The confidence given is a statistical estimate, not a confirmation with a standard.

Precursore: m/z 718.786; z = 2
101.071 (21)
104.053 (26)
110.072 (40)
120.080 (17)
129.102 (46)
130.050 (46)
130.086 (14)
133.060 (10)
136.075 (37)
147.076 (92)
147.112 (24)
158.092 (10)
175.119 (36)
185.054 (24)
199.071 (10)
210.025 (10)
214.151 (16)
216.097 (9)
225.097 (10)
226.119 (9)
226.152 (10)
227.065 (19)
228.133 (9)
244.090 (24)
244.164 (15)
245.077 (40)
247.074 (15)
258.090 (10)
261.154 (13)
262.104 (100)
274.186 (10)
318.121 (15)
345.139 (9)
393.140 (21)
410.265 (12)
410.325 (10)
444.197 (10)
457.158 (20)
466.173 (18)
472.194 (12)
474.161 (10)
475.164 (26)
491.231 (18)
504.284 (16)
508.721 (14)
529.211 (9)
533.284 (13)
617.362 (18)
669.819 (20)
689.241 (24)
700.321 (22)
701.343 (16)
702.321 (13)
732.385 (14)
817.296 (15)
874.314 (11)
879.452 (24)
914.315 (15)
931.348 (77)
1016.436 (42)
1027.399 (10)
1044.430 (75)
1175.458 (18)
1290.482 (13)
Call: YGNHGC(cam)QGGLMDQ 99%
Calculated monoisotopic mass: 1435.5609 Da
Intensity explained: 54%
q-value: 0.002
Protein match: Peptidase C1A papain C-terminal domain-containing protein (DPMN_033259, A0A9D4M5E5)
Position in protein: 45-57
Assigned peaks: 101.07 [immonium Q], 104.05 [immonium M], 110.07 [immonium H], 130.05 [y1-NH3], 136.08 [immonium Y], 147.08 [y1], 228.13 [internal GGL], 244.09 [y2-H2O], 245.08 [y2-NH3], 247.07 [internal MD], 262.10 [y2], 393.14 [y3], 444.20 [a4], 466.17 [b9++], 472.19 [b4], 529.21 [b5], 689.24 [b6], 817.30 [b7], 874.31 [b8], 914.32 [b9-NH3], 931.35 [b9], 1027.40 [b10-NH3], 1044.43 [b10], 1175.46 [b11], 1290.48 [b12]

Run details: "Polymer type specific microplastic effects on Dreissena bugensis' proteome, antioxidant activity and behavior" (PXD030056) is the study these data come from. This one is from Dreissena rostriformis bugensis. The sample: material: digestive gland. Cleavage enzyme: trypsin. What were the spectra measured on? Q Exactive HF-X.